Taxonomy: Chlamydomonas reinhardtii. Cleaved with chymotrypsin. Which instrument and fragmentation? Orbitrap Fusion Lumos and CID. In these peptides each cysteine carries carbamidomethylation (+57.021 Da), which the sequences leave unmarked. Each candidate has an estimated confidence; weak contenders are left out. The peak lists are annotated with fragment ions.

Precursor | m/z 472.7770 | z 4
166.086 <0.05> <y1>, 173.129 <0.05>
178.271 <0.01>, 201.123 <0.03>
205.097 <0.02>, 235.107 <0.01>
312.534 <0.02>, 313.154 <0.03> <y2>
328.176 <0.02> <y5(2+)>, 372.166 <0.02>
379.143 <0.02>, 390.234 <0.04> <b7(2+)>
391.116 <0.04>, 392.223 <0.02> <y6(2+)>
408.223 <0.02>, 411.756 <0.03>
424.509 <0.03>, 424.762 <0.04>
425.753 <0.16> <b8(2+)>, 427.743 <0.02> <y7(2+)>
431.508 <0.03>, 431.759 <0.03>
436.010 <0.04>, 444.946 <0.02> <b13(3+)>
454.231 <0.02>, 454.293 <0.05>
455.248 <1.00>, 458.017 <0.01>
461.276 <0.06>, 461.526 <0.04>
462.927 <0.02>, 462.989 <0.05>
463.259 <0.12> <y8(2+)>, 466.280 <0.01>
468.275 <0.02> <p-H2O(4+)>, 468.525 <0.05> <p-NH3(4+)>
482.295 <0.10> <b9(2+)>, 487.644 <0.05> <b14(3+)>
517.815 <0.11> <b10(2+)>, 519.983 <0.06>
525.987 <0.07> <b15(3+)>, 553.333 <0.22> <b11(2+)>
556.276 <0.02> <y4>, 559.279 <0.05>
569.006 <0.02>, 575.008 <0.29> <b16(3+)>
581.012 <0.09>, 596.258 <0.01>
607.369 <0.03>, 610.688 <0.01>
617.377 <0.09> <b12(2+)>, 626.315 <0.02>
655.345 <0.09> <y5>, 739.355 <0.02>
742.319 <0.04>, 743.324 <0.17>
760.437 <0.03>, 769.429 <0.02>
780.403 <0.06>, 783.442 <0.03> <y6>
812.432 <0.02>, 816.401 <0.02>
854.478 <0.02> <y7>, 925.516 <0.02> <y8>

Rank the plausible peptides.
RGRLAPQAIAAKVKDFF
Confidence: confident, 99%

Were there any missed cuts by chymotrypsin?
Cleavage was missed after L4 and F16, for a total of 2.

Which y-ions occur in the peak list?
y1, y2, y4, y5, y6, y7 and y8.